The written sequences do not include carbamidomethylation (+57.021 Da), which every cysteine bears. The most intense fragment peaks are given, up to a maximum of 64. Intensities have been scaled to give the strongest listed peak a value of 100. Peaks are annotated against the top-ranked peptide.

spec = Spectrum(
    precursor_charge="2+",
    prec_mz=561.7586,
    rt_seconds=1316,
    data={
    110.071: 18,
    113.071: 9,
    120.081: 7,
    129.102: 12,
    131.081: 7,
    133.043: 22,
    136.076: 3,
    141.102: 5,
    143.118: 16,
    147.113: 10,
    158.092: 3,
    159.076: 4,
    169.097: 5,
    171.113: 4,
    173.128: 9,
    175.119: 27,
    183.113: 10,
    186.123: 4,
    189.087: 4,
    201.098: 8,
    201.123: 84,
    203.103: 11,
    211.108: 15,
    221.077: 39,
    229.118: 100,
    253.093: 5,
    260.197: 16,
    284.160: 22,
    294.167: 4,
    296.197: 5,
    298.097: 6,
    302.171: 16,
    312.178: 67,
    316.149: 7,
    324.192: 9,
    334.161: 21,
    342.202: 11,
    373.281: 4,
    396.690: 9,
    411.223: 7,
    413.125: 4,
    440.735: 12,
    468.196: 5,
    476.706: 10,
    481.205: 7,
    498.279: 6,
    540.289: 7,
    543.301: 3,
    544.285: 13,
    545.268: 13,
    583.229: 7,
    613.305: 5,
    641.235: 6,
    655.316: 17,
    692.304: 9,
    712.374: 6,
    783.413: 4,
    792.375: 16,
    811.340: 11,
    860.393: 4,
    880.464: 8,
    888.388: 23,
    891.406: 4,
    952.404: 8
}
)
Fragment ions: 110.07 [immonium H]; 133.04 [immonium C(cam)]; 143.12 [a2]; 158.09 [y1-NH3]; 171.11 [b2]; 175.12 [y1]; 294.17 [y2-H2O]; 312.18 [y2]; 396.69 [y6 2+]; 413.13 [int. CHD]; 476.71 [y7 2+]; 481.21 [int. HDID]; 540.29 [y4]; 583.23 [b5]; 655.32 [y5]; 792.38 [y6]; 811.34 [b7]; 952.40 [y7]
Likeliest peptide: GLCHDIDHR (near certain)
Modified residues: only the fixed ones
Mass error: -0.9 ppm
Cleavages seen: 6 of 8
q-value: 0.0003
From protein: Rod cGMP-specific 3',5'-cyclic phosphodiesterase subunit beta (PDE6B, P23439)
Taxon: Bos taurus
Neutral mass: 1121.503 Da
Residues the ladder does not order: G1-L2, I6-D7

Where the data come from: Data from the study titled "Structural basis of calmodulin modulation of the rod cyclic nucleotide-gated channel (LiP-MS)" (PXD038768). The sample was obtained from Bos taurus. Experimental condition: material: rod outer segment membranes. Digest: trypsin. MS2 spectra: HCD, acquired on Orbitrap Exploris 480.